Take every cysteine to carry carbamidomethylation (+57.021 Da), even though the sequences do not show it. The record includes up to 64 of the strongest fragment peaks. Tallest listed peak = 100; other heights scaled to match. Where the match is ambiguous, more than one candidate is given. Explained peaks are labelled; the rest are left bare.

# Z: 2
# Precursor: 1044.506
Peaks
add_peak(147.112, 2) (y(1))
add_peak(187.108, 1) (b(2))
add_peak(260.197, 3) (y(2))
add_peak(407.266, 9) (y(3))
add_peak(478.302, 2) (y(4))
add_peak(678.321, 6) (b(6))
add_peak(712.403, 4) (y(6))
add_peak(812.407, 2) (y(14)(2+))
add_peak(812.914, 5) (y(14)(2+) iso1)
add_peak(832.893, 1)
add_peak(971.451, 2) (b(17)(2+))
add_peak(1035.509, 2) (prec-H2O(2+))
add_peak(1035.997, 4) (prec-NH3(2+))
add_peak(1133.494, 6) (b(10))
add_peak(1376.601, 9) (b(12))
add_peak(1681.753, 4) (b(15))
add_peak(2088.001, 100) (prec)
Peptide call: VSYDGRPENDKDYAAFLK (confidence 0.99)
Modified residues: none
Molecular formula: C93H138N24O31
Calculated monoisotopic mass: 2086.9960 Da
Explained intensity: 99%
Bond coverage: 9 of 17
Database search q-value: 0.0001
Source protein: Putative CRISPR-associated protein Cas7 (cas7-2, A0A060HTS9)
Location: 183-200
Protein's organism: Nitrososphaera viennensis
Measured neutral mass: 2086.997 Da

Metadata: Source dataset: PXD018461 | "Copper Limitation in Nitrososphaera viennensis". Sample origin: Nitrososphaera viennensis EN76. Biomass filtered, bead-beating lysis, TRIzol protein extraction, methanol/acetone wash, in-solution Lys-C/trypsin digestion, desalting; 0.5 µg peptides on EASY-Spray C18, label-free DDA HCD on Q Exactive Plus. Experimental condition: strain: EN76; material: cells; treatment: copper limitation (TETA chelator); time: 13 days; extract: TRIzol protein extract. Cleavage enzyme: trypsin. Instrument = Q Exactive Plus. Fragment m/z values are singly charged equivalents where a charge could be assigned, and as recorded otherwise.